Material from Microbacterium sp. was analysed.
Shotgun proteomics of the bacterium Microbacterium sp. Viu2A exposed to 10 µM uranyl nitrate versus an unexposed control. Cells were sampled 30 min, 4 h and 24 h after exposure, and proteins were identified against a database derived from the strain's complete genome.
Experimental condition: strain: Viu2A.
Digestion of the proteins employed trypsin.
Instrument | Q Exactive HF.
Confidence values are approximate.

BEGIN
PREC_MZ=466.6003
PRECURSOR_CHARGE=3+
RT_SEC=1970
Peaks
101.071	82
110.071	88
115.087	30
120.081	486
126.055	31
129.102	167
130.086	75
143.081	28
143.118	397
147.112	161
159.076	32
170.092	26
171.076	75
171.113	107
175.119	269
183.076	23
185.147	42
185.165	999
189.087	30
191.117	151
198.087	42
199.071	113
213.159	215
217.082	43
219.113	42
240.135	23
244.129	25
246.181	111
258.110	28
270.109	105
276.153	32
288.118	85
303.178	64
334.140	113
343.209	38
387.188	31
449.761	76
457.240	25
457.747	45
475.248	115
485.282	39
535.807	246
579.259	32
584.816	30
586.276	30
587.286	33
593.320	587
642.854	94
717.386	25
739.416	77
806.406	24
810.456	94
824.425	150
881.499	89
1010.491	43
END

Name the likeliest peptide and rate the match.
LVDTAAATGRVPAR (99%)

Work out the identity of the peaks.
175.119: y1
343.209: y3
449.761: y9++
485.282: y10++
535.807: y11++
593.320: y12++
642.854: y13++
213.159: b2
739.416: y7-NH3
810.456: y8-NH3
881.499: y9-NH3
185.165: a2
115.087: internal AA-CO
143.081: internal AA
159.076: internal TG
189.087: internal DT-CO
199.071: internal DT-H2O
217.082: internal DT
244.129: internal TAA
270.109: internal DTA-H2O
288.118: internal DTA
387.188: internal VDTA

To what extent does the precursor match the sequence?
Calculation gives m/z 466.6002, hence an error of +0.3 ppm.